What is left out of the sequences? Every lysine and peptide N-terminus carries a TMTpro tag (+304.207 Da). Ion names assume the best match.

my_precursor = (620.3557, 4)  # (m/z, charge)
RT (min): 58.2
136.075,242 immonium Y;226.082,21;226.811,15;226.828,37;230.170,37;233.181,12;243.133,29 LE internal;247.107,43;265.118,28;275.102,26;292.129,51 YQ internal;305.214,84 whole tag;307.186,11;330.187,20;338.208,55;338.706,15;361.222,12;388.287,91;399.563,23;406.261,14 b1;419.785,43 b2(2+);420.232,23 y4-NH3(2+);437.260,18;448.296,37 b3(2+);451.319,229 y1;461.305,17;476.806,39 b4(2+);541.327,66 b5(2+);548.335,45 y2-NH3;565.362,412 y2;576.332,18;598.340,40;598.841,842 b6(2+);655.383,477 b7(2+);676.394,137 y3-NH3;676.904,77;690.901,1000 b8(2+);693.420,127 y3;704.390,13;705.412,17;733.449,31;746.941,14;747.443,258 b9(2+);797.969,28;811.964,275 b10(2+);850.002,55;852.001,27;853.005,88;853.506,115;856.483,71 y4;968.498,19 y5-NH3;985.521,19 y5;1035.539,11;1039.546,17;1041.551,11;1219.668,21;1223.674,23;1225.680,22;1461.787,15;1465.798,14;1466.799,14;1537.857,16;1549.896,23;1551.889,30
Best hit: TKGGEDLALEYQNK
Probability: 99%
Modified residues: only the fixed ones
Molecular formula: C91[13C]21H183N21[15N]6O34
Error: -0.4 ppm
Bond coverage: 13 of 13
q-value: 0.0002
Measured neutral mass: 2477.394 Da
Residues the ladder does not order: none

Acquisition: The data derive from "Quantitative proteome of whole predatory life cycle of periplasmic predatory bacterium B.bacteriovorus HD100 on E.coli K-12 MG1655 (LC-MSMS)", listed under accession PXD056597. The biological source of the sample is Bdellovibrio bacteriovorus HD100. The sample: strain: HD100 and K-12 MG1655; material: cell pellet; genotype: wild type; medium: Ca/HEPES buffer. The proteins had been digested by trypsin. Mass spectrometer: Orbitrap Fusion Lumos.